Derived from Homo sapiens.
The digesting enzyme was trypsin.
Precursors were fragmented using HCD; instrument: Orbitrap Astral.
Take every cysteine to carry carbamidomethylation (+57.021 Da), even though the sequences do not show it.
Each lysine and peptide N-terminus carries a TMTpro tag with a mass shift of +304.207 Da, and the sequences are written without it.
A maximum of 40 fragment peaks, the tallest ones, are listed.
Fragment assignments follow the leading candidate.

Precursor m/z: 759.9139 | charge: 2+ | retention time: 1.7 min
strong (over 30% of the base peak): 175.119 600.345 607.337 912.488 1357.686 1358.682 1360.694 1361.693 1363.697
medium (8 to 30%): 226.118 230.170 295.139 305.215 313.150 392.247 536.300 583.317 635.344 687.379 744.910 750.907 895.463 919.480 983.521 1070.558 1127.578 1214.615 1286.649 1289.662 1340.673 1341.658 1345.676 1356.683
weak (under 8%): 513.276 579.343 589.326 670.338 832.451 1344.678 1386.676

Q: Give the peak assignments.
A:
175.12  y1
600.35  y6
687.38  y7
912.49  y9
983.52  y10
1070.56  y11
1127.58  y12
392.25  b1
536.30  b3
607.34  b4
832.45  b6
919.48  b7
583.32  y6-NH3
895.46  y9-NH3
589.33  b4-H2O
579.34  a4
750.91  prec-H2O^2
226.12  internal PGA
295.14  internal PQS-H2O
313.15  internal PQS
305.22  intact tag

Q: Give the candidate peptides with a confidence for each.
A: SGSAPQSPGASIR
Reliability: high, 99%

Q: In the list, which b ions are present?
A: b1, b3, b4, b6 and b7.

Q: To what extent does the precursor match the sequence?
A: Against the calculated m/z of 759.9134, the error is +0.6 ppm.

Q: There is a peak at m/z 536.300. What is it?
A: The peak at m/z 536.300 is assigned to b3, which represents the first 3 residues (SGS), charge 1+.

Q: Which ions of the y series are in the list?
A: y1, y6, y7, y9, y10, y11 and y12.